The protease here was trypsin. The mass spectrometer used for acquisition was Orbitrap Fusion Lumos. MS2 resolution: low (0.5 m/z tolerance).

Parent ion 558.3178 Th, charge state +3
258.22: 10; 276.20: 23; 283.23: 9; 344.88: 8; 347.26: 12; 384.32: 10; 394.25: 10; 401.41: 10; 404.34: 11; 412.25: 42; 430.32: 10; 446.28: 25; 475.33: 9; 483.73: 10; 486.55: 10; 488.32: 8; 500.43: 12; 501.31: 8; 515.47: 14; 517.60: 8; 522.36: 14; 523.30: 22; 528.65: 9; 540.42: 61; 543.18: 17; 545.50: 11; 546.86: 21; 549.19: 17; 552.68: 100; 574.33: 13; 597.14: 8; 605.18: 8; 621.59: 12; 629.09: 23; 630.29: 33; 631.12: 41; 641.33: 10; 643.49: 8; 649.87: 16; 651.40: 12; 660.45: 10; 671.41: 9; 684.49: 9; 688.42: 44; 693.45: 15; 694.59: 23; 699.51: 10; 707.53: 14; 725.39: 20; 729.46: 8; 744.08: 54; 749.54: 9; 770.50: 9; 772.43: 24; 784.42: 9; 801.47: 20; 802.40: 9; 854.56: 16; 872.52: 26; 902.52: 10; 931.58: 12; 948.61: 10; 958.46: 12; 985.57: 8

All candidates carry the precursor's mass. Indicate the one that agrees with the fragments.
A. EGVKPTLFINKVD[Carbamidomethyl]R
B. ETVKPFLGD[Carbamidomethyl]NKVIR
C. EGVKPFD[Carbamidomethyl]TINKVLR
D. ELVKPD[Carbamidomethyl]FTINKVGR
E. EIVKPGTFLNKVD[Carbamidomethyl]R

The answer is A, EGVKPTLFINKVD[Carbamidomethyl]R. Number of matched b and y ions: 16 for A, 12 for B, 12 for C, 4 for D and 13 for E.

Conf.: probable
Assignments: 552.68 p-H2O+++, 744.08 y12++, 688.42 y5, 630.29 y10++, 872.52 b8, 446.28 y3, 772.43 y13++, 694.59 y11++, 801.47 y6, 725.39 b7, 574.33 y4, 347.26 y2, 401.41 y6++, 258.22 a3, 948.61 y7, 671.41 y5-NH3, 802.40 y6 isotope, 784.42 y6-NH3, 344.88 y5++, 985.57 b9